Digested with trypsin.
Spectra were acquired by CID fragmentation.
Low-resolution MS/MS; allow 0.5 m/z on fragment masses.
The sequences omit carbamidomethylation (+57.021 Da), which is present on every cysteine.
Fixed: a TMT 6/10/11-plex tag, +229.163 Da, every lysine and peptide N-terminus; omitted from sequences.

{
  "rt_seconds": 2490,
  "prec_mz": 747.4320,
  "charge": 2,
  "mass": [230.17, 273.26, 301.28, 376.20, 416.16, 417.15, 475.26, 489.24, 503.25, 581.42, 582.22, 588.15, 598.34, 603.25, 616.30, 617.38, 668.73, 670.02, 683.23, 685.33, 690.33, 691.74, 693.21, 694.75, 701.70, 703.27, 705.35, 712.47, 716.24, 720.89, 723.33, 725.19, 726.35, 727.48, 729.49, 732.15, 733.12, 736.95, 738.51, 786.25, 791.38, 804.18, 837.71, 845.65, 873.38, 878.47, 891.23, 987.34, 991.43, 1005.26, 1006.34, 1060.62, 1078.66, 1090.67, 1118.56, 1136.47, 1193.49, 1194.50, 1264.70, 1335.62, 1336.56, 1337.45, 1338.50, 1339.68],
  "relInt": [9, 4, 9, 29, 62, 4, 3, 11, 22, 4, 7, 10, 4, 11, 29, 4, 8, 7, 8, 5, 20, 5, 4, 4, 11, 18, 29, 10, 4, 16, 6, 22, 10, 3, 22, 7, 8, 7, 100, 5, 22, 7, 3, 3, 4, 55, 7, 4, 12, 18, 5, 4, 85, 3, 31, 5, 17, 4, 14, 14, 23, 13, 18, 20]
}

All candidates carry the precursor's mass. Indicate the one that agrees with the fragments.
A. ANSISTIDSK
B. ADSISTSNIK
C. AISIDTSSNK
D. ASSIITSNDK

Select B (ADSISTSNIK).

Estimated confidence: confident, 99%
What each peak is:
738.51  parent-H2O++
1078.66  y8
416.16  b2
878.47  y6
1118.56  b9
616.30  b4
376.20  y1
503.25  b3
791.38  y5
690.33  y4
703.27  b5
1193.49  y9
991.43  y7
489.24  y2
603.25  y3
301.28  b1
685.33  b5-H2O
786.25  b6-H2O
417.15  b2 isotope
617.38  b4 isotope
598.34  b4-H2O
273.26  a1
1194.50  y9 isotope
873.38  b7-H2O
987.34  b8-H2O
1060.62  y8-H2O
475.26  a3